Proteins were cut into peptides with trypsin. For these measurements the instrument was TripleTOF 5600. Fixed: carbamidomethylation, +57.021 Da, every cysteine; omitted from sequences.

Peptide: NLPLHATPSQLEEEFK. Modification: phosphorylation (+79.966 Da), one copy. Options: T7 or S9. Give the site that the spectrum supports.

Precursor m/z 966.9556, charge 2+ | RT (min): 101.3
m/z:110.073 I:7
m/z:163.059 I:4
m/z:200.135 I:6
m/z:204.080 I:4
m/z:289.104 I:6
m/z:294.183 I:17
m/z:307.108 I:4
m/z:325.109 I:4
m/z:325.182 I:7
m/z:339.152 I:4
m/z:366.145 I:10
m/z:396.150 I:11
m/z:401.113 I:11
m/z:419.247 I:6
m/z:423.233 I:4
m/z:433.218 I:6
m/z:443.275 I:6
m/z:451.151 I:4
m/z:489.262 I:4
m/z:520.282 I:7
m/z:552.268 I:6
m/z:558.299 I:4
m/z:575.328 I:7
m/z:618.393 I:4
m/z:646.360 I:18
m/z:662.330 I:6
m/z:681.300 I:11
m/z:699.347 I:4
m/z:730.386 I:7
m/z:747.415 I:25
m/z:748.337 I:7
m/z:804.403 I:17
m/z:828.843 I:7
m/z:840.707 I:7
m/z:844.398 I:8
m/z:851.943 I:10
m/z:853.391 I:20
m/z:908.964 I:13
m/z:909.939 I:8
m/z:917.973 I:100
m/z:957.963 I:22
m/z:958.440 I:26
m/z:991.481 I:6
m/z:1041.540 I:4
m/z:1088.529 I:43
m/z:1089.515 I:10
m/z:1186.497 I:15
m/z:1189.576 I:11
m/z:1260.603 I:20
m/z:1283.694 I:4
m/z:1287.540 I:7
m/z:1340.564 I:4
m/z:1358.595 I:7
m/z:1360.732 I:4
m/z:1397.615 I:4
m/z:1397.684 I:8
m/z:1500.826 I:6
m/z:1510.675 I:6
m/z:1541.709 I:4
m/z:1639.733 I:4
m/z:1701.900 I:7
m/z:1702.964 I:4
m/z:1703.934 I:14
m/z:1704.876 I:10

When tested against b(7) at 747.415 and y(9) at 1186.497, the placement at S9 holds and the placement at T7 does not. NLPLHATPS[+79.9663]QLEEEFK, with S9 as the site.

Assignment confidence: 99%
Explained peaks: 917.973 is parent-H3PO4 2+; 1088.529 is y(9)-H3PO4; 958.440 is parent-NH3 2+; 747.415 is b(7); 957.963 is parent-H2O 2+; 853.391 is y(14) 2+; 1260.603 is y(11)-H3PO4; 646.360 is b(6); 804.403 is y(14)-H3PO4 2+; 294.183 is y(2); 1186.497 is y(9); 1189.576 is y(10)-H3PO4; 681.300 is y(5); 1397.684 is y(12)-H3PO4; 844.398 is y(14)-H2O 2+; 909.939 is y(15) 2+; 1358.595 is y(11); 110.073 is immonium H; 325.182 is b(3); 520.282 is internal PLHAT; 575.328 is b(5); 730.386 is b(7)-NH3; 748.337 is y(12) 2+; 1287.540 is y(10); 552.268 is y(4); 991.481 is y(8)-H3PO4; 1510.675 is b(13); 423.233 is internal LHAT; 558.299 is b(5)-NH3; 699.347 is y(12)-H3PO4 2+; 1041.540 is b(10)-H3PO4; 1283.694 is b(12)-H3PO4; 1340.564 is y(11)-H2O; 1639.733 is b(14)